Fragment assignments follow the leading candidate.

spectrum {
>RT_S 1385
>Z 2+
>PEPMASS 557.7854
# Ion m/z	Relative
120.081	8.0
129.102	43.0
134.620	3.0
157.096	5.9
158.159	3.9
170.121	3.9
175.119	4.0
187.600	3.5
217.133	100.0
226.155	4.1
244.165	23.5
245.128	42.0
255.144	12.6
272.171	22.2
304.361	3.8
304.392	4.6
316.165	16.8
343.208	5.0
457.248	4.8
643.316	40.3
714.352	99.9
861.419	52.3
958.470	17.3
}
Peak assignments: internal PF-CO (217.133), y7 (714.352), y8 (861.419), a2 (129.102), internal PF (245.128), y6 (643.316), y2 (272.171), y9 (958.470), internal PFA (316.165), y2-NH3 (255.144), imm. F (120.081), b2 (157.096), y3 (343.208), y4 (457.248), a3 (226.155), y1 (175.119)
Peptide call: GVPFAGENAPR
Confidence: almost certain
Mods: none
Chemical formula: C49H75N15O15
Precursor error: -0.4 ppm
Share of listed intensity explained: 91%
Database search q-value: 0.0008
Neutral mass: 1113.556 Da
Residues whose order the peaks leave open: G1-V2, G6-E7

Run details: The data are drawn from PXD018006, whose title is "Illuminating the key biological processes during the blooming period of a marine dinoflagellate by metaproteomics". Species of origin: Prorocentrum donghaiense. Experimental condition: material: cells (field phytoplankton); setting: coastal sea, dinoflagellate bloom area; extract: tryptic peptides, high-pH reversed-phase fraction. Proteolytic enzyme: trypsin. Fragment spectra were generated by HCD and measured on Q Exactive HF.